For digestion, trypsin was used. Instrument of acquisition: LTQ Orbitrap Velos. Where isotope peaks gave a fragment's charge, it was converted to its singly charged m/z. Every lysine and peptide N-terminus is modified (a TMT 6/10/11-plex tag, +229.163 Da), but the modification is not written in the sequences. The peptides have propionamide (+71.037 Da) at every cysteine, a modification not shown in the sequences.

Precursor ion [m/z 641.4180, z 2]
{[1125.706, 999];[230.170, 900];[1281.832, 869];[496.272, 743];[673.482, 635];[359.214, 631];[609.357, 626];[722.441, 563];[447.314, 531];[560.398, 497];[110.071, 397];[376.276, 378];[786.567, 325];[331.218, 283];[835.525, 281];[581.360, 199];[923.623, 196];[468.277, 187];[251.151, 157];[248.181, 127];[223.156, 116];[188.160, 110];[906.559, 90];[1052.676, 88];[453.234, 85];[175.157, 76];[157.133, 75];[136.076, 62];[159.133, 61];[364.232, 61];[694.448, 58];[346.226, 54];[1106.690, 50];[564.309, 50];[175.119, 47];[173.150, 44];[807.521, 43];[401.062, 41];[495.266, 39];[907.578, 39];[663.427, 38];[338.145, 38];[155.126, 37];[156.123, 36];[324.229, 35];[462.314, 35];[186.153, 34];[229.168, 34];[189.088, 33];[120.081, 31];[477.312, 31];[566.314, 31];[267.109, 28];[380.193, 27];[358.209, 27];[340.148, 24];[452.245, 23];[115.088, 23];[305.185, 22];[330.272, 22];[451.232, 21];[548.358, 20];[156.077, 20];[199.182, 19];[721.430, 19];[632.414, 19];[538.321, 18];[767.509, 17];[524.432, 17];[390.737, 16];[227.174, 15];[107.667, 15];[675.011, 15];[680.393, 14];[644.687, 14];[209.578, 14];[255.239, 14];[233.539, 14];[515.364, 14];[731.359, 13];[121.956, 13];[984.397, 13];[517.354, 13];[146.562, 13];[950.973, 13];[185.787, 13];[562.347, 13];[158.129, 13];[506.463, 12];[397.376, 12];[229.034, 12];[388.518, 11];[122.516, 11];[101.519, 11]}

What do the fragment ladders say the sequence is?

A precursor at m/z 641.4180 with charge 2+ means a neutral mass of 1280.821 Da.

The y ions, taken from the C-terminus, build up from water plus a proton (19.018):
y1 376.276: +357.258 = K(+229.16)
y2 447.314: +71.038 = A
y3 560.398: +113.084 = L/I
y4 673.482: +113.084 = L/I
y5 786.567: +113.085 = L/I
y6 923.623: +137.056 = H
Last y ion to MH+: 358.21 = E with the terminal +229.16

b series, N-terminal residue first, counted from a proton (1.007):
b1 359.214: +358.207 = E with the terminal +229.16
b2 496.272: +137.058 = H
b3 609.357: +113.085 = L/I
b4 722.441: +113.084 = L/I
b5 835.525: +113.084 = L/I
b6 906.559: +71.034 = A
Delta (MH+ - H2O - last b): 357.26 = K(+229.16)

EHLLLAK, calculated mass 1280.822 Da, is the peptide that was matched. Telling L from I takes more than these masses.

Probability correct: 0.99
Peak annotations:
- 110.071: immonium H
- 199.182: internal LL-CO
- 223.156: internal HL-CO
- 227.174: internal LL
- 230.170: whole tag
- 251.151: internal HL
- 331.218: a1
- 359.214: b1
- 364.232: internal HLL
- 376.276: y1
- 447.314: y2
- 462.314: y6(2+)
- 468.277: a2
- 496.272: b2
- 560.398: y3
- 581.360: a3
- 609.357: b3
- 632.414: precursor-H2O(2+)
- 673.482: y4
- 694.448: a4
- 722.441: b4
- 786.567: y5
- 835.525: b5
- 906.559: b6
- 923.623: y6
- 1281.832: precursor